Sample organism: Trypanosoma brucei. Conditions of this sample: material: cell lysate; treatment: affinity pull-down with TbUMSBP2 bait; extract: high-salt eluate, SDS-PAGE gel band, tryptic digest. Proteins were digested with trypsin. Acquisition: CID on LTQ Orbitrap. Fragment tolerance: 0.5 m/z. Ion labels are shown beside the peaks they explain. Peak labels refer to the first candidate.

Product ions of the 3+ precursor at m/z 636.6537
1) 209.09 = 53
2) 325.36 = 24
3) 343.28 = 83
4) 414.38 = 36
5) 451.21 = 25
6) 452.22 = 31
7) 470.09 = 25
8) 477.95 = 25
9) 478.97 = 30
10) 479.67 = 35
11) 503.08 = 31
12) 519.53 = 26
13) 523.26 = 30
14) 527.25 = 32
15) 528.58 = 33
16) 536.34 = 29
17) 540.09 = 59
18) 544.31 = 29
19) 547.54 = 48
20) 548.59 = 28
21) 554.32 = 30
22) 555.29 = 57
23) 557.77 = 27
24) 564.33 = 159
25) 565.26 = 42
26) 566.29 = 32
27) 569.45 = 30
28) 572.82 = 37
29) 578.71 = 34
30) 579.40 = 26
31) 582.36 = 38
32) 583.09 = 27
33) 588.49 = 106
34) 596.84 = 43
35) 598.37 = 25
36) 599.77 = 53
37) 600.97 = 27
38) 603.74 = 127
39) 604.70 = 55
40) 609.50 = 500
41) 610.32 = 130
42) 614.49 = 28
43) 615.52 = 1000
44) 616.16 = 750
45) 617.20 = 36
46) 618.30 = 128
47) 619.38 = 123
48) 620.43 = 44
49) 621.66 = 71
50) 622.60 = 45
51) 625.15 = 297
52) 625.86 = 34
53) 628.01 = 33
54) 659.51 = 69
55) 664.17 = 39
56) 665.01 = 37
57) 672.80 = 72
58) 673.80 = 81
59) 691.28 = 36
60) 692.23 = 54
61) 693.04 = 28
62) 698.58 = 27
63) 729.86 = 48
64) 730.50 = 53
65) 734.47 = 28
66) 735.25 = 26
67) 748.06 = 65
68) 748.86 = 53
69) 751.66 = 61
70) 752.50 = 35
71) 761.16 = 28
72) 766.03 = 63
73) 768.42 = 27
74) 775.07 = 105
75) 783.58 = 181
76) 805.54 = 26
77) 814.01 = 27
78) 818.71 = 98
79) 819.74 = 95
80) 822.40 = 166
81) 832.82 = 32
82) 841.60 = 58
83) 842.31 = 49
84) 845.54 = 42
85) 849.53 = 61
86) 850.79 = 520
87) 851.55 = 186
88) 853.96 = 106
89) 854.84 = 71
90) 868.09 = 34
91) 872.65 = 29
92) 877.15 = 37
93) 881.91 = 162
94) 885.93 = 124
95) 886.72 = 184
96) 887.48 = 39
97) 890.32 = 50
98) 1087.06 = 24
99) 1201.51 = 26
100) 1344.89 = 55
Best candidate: none found
Measured neutral mass: 1906.939 Da